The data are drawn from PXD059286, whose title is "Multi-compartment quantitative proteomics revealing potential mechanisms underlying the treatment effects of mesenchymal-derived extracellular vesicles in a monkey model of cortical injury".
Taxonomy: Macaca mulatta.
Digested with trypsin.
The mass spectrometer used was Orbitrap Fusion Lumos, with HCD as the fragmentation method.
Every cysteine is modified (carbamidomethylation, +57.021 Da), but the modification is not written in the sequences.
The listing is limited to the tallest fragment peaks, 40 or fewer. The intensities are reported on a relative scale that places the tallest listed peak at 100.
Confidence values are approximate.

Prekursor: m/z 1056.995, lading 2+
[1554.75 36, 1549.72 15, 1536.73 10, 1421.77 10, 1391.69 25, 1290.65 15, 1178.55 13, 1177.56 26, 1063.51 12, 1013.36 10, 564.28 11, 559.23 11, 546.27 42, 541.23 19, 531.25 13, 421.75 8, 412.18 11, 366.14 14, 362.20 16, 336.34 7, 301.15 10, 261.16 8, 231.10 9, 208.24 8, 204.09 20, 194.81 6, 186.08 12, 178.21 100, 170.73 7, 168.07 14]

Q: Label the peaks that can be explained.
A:
  261.16 y2 +NK
  362.20 y3 +T
  564.28 y4 +W(+15.99)
  1063.51 y8
  1177.56 y9 +N
  1290.65 y10 +L
  1391.69 y11 +T
  1554.75 y12 +Y
  231.10 b2 +TE
  559.23 b6
  1549.72 b14
  546.27 y4-18
  1536.73 y12-18
  541.23 b6-18

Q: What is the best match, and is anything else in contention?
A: TEGDGVYTLNNEKQW(+15.99)TNK
ID confidence: 0.90

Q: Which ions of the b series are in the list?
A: b2, b6 and b14.

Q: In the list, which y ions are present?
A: y2, y3, y4, y8, y9, y10, y11 and y12.

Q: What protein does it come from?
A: Peptidase S1 domain-containing protein (EGK_12957, G7NQN4), residues 100 to 117 (other genes whose proteins hold it: 4).

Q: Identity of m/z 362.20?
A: m/z 362.20 is due to y3, that is, the last 3 residues (TNK), charge 1+.